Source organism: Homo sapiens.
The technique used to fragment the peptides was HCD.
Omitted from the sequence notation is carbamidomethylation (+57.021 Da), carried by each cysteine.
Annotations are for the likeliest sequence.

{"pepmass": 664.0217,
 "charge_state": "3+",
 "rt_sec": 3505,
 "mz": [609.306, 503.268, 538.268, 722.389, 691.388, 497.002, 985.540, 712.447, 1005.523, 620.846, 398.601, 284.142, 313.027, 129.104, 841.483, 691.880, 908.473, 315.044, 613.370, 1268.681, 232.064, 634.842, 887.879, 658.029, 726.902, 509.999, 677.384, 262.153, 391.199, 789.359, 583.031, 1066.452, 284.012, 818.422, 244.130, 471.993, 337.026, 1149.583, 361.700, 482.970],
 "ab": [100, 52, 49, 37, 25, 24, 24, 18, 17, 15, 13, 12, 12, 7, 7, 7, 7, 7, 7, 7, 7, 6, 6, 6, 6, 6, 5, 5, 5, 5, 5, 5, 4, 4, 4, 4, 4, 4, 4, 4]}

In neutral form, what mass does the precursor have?
The m/z less the proton mass (1.00728), all multiplied by 3, is 1989.043 Da.

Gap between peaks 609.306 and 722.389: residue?
gap=113.083; residue=leucine or isoleucine (L/I); residue mass=113.084

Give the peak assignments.
y2 +SR (262.153), y3 +E (391.199), y4 +F (538.268), y5 +A (609.306), y6 +L (722.389), y6^2 (361.700), y7 +W (908.473), y8 +P (1005.523), y8^2 (503.268), y10 +SG (1149.583), b6 (613.370), b7 +V (712.447), b8 +E (841.483), b10 +SG (985.540), b12 +PW (1268.681), b12^2 (634.842), b13^2 +L (691.388), b14^2 +A (726.902), precursor-18^3 (658.029), internal-VGS (244.130), internal-PW (284.142)

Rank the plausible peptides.
KVGSIQVESGPWLAFESR (confidence 99%)

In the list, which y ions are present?
y2, y3, y4, y5, y6, y7, y8 and y10.